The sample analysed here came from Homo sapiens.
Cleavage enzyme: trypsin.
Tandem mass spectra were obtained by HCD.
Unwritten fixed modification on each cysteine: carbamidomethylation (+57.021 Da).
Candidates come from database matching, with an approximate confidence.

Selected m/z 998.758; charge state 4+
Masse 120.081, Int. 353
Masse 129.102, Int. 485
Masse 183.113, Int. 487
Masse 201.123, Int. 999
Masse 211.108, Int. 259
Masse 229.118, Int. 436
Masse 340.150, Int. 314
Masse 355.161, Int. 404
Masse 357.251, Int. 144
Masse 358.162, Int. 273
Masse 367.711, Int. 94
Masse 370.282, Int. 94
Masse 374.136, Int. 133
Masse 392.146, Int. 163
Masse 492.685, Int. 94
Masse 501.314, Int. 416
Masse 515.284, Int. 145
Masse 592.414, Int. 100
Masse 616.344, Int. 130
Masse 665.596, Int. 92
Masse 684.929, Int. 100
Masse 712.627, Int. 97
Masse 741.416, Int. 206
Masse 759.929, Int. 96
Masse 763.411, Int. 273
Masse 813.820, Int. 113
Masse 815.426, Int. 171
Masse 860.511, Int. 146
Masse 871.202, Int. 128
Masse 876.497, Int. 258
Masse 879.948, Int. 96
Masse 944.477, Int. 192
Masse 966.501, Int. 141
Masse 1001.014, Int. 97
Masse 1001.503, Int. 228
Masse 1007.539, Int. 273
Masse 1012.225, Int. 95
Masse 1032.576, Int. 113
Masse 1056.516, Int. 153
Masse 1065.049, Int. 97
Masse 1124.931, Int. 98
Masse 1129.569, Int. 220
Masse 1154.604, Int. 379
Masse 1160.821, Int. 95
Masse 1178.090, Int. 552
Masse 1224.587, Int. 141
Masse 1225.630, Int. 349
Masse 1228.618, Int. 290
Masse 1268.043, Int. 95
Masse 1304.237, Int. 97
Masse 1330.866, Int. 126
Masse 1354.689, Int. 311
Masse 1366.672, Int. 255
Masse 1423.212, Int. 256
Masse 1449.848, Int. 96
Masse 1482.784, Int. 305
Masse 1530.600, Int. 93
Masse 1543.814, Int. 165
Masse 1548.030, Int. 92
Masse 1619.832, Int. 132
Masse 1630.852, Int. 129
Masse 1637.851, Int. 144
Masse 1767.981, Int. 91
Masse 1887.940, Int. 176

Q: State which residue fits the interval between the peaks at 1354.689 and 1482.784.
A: gap=128.095; residue=lysine (K); residue mass=128.095

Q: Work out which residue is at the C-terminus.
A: Lysine (K).

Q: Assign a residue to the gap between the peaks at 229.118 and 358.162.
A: Subtraction gives 129.044, which matches the residue mass of glutamate (E) (129.043).

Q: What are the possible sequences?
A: EVEFDASKIKIEFTPEQIEEFKEAFMLFDRTPK
Probability correct: 0.99
Competing matches: none

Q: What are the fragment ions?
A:
- y(4), 501.314
- y(5) +D, 616.344
- y(6) +F, 763.411
- y(7) +L, 876.497
- y(8) +M, 1007.539
- y(9) +F, 1154.604
- y(10) +A, 1225.630
- y(11) +E, 1354.689
- y(12) +K, 1482.784
- y(13)++ +F, 815.426
- y(14)++ +E, 879.948
- y(15) +E, 1887.940
- y(15)++, 944.477
- y(16)++ +I, 1001.014
- y(17)++ +Q, 1065.049
- y(18)++ +E, 1129.569
- y(19)++ +P, 1178.090
- y(20)++ +T, 1228.618
- y(22)++ +EF, 1366.672
- y(23)++ +I, 1423.212
- y(25)++ +IK, 1543.814
- y(28)+++ +ASK, 1124.931
- y(32)++++, 966.501
- b(2) +EV, 229.118
- b(3) +E, 358.162
- b(14), 1637.851
- y(1)-H2O, 129.102
- b(2)-H2O, 211.108
- b(3)-H2O, 340.150
- b(9)-H2O, 1001.503
- b(14)-H2O, 1619.832
- a(2), 201.123
- int(PEQ), 355.161
- int(KIK), 370.282
- int(EFD-H2O), 374.136
- int(EFD), 392.146
- imm(F), 120.081